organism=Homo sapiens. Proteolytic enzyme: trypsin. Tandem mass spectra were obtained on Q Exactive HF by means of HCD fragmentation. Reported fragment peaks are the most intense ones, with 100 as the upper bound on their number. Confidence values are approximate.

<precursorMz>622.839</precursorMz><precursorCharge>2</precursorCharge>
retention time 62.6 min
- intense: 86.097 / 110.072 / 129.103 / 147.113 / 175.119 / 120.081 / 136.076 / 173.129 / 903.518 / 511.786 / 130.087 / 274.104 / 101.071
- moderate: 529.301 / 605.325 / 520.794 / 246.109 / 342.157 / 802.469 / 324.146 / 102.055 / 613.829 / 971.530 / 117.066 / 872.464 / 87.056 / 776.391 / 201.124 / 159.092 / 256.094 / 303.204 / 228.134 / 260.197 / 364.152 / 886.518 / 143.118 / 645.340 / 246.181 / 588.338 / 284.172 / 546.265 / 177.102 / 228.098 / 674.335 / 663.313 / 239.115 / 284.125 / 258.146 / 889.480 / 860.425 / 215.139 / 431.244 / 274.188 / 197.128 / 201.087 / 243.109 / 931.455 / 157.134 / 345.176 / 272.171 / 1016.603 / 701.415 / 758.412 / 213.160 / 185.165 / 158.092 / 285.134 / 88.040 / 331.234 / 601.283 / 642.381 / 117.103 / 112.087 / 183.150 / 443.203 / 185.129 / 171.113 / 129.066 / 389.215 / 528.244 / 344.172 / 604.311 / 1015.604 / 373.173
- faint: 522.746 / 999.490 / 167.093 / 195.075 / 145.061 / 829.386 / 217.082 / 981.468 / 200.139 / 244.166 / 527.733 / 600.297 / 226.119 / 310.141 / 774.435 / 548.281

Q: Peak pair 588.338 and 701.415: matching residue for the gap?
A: The gap equals 113.077 and corresponds to leucine or isoleucine (L/I), which has a residue mass of 113.084.

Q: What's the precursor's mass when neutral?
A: 1243.663 Da. Working: subtract the proton mass 1.00728 from the m/z, then multiply by 2.

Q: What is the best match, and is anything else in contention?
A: GFHTTID[Carbamidomethyl]IGVK (probable)

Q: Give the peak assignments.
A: Imm-L/I 86.10 | Imm-H 110.07 | y1-H2O+ 129.10 | y1+ 147.11 | Imm-F 120.08 | y8+ 903.52 | y9-H2O++ 511.79 | y1-NH3+ 130.09 | y9++ 520.79 | b3+ 342.16 | y7+ 802.47 | b3-H2O+ 324.15 | prec-H2O++ 613.83 | y3+ 303.20 | y2+ 246.18 | y5+ 588.34 | a2+ 177.10 | y6+ 701.42 | b4+ 443.20 | b9+ 999.49 | b7+ 829.39

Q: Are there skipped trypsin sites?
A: It has none.

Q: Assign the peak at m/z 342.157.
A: That peak, m/z 342.157, is b3+: the first 3 residues (GFH), charge 1+.

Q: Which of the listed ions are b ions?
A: b3, b4, b7 and b9.

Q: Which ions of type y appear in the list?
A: y1, y2, y3, y5, y6, y7, y8 and y9.